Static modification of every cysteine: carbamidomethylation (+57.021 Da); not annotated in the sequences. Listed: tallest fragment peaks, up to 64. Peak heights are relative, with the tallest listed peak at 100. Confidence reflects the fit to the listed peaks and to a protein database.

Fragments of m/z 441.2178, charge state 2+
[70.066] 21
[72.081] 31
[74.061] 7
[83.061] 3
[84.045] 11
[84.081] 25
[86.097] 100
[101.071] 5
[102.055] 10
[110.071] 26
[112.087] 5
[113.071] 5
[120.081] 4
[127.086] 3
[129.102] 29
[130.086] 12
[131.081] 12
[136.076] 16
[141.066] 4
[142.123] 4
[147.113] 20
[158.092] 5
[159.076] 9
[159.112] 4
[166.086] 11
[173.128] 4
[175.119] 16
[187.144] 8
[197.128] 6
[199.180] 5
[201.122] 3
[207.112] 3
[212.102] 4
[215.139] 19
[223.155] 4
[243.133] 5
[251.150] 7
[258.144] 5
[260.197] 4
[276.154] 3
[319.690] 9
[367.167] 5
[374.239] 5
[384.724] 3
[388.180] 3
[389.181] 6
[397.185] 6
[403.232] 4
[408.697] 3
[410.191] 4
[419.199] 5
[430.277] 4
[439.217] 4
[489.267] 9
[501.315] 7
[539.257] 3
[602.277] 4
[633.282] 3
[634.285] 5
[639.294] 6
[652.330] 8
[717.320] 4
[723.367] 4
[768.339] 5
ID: LEEAYEK (prob. 70%) / IEEAYEK (prob. 30%)
These differ only by I and L, which have the same mass.
Measured neutral mass: 880.421 Da
Fragment annotation for the leading candidate:
m/z 84.045: immonium E-18
m/z 84.081: immonium K-17
m/z 86.097: immonium L/I
m/z 102.055: immonium E
m/z 129.102: y1-18
m/z 130.086: y1-17
m/z 136.076: immonium Y
m/z 147.113: y1
m/z 215.139: a2
m/z 243.133: b2
m/z 258.144: y2-18
m/z 276.154: y2
m/z 439.217: y3
m/z 639.294: y5
m/z 768.339: y6

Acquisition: Source organism: Mus musculus. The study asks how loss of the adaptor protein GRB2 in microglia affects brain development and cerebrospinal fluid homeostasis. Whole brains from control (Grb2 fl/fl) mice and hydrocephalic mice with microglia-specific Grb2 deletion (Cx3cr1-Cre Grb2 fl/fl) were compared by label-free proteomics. Enzyme: trypsin. Acquired on Q Exactive Plus with HCD.